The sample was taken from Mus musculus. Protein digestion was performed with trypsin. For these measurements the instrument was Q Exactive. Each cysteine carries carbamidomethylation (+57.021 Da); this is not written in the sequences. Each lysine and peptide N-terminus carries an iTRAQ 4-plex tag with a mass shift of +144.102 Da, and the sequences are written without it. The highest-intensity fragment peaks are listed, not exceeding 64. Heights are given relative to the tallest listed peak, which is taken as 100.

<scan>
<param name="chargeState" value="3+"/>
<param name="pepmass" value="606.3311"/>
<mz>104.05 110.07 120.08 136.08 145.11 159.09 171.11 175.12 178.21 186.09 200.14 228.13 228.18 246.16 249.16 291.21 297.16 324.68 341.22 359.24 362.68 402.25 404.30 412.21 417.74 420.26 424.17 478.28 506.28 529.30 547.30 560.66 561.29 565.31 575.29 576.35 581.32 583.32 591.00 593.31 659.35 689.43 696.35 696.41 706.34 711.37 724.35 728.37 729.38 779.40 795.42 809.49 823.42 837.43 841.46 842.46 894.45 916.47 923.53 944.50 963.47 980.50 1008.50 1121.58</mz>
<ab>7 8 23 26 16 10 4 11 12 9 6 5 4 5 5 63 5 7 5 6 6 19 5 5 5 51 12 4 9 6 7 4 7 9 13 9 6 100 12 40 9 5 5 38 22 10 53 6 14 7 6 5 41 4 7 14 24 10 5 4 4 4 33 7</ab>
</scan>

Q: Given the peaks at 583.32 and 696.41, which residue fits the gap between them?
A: The residue mass of leucine or isoleucine (L/I) is 113.08, which matches the gap of 113.09.

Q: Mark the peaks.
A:
y3: 583.32
y1: 291.21
b5: 724.35
y2: 420.26
b6: 823.42
b4: 593.31
y4: 696.41
b8: 1008.50
imm Y: 136.08
b7: 894.45
b5-H2O: 706.34
y2-H2O: 402.25
whole tag: 145.11
b4-H2O: 575.29
int(AN): 186.09
b3: 506.28
y3-H2O: 565.31
imm M: 104.05
b9: 1121.58
b2: 359.24
a6: 795.42
int(NL-CO): 200.14
y6: 923.53
int(NLL): 341.22
y5: 809.49
b1: 246.16
int(NL): 228.13
a8: 980.50
b8-CH4SO: 944.50
a3: 478.28
int(VA): 171.11

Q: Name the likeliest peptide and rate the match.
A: TLM[Oxidation]SMVANLLYEK - 0.99

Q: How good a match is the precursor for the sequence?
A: Referenced to the computed m/z of 606.3312, the error is -0.2 ppm.

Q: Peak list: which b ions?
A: b1, b2, b3, b4, b5, b6, b7, b8 and b9.

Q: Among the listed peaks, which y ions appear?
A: y1, y2, y3, y4, y5 and y6.